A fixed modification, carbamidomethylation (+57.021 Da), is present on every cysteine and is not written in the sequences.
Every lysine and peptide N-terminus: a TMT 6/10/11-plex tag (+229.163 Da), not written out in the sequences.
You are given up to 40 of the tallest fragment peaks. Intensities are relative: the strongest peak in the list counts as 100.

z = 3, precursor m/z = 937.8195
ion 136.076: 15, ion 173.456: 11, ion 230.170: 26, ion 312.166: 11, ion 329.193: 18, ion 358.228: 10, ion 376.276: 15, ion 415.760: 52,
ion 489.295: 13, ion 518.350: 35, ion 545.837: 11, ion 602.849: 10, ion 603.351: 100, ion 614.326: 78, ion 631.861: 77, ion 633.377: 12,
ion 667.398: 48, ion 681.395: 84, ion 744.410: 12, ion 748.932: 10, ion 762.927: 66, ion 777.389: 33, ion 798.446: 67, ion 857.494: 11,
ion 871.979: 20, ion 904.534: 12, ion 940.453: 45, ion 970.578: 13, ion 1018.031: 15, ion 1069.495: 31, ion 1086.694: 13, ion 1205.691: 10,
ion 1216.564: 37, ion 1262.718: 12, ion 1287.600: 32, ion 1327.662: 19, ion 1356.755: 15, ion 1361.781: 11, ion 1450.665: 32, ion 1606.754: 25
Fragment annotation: y3 329.19, y6 614.33, y7 777.39, y8 940.45, y9 1069.50, y10 1216.56, y11 1287.60, y12 1450.67, y14 1606.75, b1 358.23, b3++ 415.76, b4++ 489.30, b5++ 545.84, b6 1205.69, b6++ 603.35, b7 1262.72, b7++ 631.86, b8 1361.78, b8++ 681.40, b9++ 762.93, b10++ 798.45, b11++ 871.98, b13++ 1018.03, y3-NH3 312.17, imm. Y 136.08, intact tag 230.17
Peptide call: QKDFLDGVYAFEYYPSTPGR
Estimated confidence: almost certain
Formula: C126[13C]8H193N27[15N]2O37; Theoretical neutral mass: 2810.4321 Da; Mass error: +1.6 ppm; Matched intensity: 80%; Backbone bonds with an ion: 14 of 19; From protein: Filamin-B (FLNB, O75369); Protein positions: 503-522; Species: Homo sapiens

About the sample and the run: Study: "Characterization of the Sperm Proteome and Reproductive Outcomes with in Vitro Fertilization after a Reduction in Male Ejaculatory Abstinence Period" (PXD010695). The sample was sourced from Homo sapiens. Recorded for this sample: material: sperm from semen; clinical group: normal. Digestion enzyme: trypsin. Acquisition: HCD on Orbitrap Fusion.